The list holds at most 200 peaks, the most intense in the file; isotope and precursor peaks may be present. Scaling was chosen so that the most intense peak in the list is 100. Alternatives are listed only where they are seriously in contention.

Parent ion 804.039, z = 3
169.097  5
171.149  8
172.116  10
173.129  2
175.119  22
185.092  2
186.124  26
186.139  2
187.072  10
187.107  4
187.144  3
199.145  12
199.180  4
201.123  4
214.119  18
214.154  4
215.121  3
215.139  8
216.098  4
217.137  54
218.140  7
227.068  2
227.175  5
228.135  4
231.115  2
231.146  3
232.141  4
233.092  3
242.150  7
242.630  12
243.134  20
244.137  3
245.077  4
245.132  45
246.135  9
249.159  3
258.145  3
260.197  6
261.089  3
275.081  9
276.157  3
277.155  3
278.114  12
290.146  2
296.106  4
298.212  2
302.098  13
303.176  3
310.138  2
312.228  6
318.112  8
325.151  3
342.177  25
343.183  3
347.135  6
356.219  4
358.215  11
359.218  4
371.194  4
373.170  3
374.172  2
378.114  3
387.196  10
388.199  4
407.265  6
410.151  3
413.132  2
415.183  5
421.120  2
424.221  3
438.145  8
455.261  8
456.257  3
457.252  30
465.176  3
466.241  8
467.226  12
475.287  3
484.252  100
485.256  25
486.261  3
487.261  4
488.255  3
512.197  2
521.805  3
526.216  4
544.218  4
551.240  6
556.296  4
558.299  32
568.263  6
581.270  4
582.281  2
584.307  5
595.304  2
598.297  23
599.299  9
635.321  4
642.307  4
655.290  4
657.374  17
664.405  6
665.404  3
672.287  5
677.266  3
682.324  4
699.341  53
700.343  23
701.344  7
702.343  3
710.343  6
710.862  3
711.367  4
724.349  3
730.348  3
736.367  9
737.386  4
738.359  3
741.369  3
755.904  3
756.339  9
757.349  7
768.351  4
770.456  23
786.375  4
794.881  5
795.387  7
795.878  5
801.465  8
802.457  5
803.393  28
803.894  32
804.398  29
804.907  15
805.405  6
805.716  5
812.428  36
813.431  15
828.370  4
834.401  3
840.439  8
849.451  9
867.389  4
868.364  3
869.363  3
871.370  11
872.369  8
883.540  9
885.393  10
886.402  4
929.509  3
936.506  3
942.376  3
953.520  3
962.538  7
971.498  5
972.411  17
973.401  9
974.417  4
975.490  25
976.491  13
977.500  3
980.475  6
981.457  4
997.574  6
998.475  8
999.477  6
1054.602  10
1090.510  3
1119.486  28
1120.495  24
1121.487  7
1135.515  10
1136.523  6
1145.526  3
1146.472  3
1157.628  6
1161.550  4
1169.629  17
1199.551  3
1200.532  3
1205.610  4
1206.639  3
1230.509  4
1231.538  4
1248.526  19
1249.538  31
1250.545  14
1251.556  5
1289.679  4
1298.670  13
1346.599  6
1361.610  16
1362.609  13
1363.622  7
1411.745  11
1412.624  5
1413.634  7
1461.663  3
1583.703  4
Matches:
1. NVQLEDEGIYNC[Carbamidomethyl]YITNPPDR (prob. 99%)
Calculated monoisotopic mass: 2409.0907 Da; Intensity explained: 41%; Bonds covered: 17 of 19; Precursor neutral mass: 2409.095 Da; Stretches of unproven order: N1-V2, I14-T15
Peak assignments: 175.119 (y1), 186.124 (a2), 187.144 (internal IT-CO), 214.119 (b2), 214.154 (internal QL-CO), 215.121 (b2+i), 215.139 (internal IT), 216.098 (internal TN), 227.068 (internal ED-H2O), 228.135 (internal VQ), 242.150 (internal QL), 242.630 (y4(2+)), 243.134 (internal LE), 244.137 (internal LE+i), 245.077 (internal ED), 249.159 (internal IY-CO), 275.081 (internal NC[Carbamidomethyl]), 277.155 (internal IY), 278.114 (internal YN), 290.146 (y2), 302.098 (internal DEG), 310.138 (internal PPD), 325.151 (b3-NH3), 342.177 (b3), 343.183 (b3+i), 371.194 (internal QLE), 387.196 (y3), 388.199 (y3+i), 415.183 (internal DEGI), 438.145 (internal YNC[Carbamidomethyl]), 455.261 (b4), 466.241 (y4-H2O), 467.226 (y4-NH3), 484.252 (y4), 485.256 (y4+i), 486.261 (y4+2i), 488.255 (y8(2+)), 568.263 (y9(2+)), 581.270 (y5-NH3), 584.307 (b5), 598.297 (y5), 599.299 (y5+i), 682.324 (y6-NH3), 699.341 (b6), 700.343 (b6+i), 701.344 (b6+2i), 702.343 (b6+3i), 812.428 (y7), 813.431 (y7+i), 828.370 (b7), 867.389 (b8-H2O), 868.364 (b8-NH3), 869.363 (b8-NH3+i), 885.393 (b8), 886.402 (b8+i), 975.490 (y8), 976.491 (y8+i), 977.500 (y8+2i), 980.475 (b9-H2O), 981.457 (b9-NH3), 998.475 (b9), 999.477 (b9+i), 1135.515 (y9), 1136.523 (y9+i), 1161.550 (b10), 1231.538 (y10-H2O), 1412.624 (y11), 1413.634 (y11+i)
Looks chimeric with: GEMMDLQHGSLFLK [z=2] - 187.072 (b2), 260.197 (y2), 318.112 (b3), 407.265 (y3), 664.405 (y6), 677.266 (b6), 801.465 (y7), 942.376 (b8), 1157.628 (y10)

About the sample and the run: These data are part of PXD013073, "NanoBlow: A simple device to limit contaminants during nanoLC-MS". This sample is of Mus musculus origin. Sample conditions: material: brain tryptic digest; dose: 100 ng peptide injected. Protein cleavage by trypsin. Fragmentation: HCD; instrument: Q Exactive.